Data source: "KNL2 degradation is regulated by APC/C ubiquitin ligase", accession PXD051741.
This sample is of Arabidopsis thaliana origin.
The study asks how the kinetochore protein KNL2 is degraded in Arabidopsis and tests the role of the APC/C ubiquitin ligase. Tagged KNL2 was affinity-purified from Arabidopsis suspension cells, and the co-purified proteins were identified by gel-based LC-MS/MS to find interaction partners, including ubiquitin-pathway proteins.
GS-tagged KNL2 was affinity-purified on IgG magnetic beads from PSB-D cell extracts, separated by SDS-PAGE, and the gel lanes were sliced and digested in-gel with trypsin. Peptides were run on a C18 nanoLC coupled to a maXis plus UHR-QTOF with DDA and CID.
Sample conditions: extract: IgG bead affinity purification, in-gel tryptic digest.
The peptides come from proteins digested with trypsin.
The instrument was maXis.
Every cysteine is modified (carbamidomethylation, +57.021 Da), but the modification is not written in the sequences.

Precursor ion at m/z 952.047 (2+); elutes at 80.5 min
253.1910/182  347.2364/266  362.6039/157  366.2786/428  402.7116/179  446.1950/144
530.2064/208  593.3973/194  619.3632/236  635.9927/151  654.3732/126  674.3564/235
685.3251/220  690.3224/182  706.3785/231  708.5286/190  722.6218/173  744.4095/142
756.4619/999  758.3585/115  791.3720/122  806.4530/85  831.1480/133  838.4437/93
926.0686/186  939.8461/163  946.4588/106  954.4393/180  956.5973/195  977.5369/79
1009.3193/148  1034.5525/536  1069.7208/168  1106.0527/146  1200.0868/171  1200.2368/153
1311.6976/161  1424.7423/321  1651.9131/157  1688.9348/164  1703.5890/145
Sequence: (+26)-ILLLNYIGGSTNTGILSK - tentative, 40%
Peak annotations: 253.1910 is b2 | 366.2786 is b3 | 593.3973 is b5 | 756.4619 is b6 | 977.5369 is y10 | 1034.5525 is y11 | 1424.7423 is y14 | 1651.9131 is b16-H2O